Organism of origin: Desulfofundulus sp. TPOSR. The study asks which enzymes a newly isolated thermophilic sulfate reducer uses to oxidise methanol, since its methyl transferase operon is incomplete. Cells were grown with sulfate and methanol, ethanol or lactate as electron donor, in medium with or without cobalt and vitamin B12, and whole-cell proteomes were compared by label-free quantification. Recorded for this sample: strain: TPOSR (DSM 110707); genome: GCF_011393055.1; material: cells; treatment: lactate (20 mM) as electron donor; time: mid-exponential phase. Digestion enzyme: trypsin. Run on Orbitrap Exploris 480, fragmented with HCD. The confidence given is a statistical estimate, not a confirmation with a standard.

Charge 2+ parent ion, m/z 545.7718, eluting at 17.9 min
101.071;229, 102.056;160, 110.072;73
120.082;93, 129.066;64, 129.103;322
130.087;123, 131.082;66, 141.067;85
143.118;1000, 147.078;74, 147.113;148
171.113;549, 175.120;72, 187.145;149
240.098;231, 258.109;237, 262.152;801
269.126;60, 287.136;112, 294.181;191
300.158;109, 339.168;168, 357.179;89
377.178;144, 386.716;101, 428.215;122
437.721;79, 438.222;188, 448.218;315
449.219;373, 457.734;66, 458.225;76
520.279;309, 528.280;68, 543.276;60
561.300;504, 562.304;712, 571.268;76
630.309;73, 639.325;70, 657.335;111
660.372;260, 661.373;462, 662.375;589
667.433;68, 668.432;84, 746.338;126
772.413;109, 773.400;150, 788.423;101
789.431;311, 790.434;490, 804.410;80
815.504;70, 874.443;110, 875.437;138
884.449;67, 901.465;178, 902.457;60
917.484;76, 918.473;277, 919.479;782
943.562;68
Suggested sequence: GTQFHPEFK
Reliability: good
Not ruled out: nothing close
Modifications: none
Elemental formula: C51H71N13O14
Measured neutral mass: 1089.529 Da
Specificity: one end was not made by the enzyme
Peak identities: y1-H2O (129.103); y4 (520.279); immonium Q (101.071); y2 (294.181); immonium E (102.056); y1 (147.113); y1-NH3 (130.087); b3 (287.136); y5 (657.335); immonium F (120.082); b2-H2O (141.067); y6 (804.410); b5 (571.268); y7-NH3++ (458.225); immonium H (110.072); y5-H2O (639.325); a2 (131.082); y7-H2O++ (457.734); b3-H2O (269.126)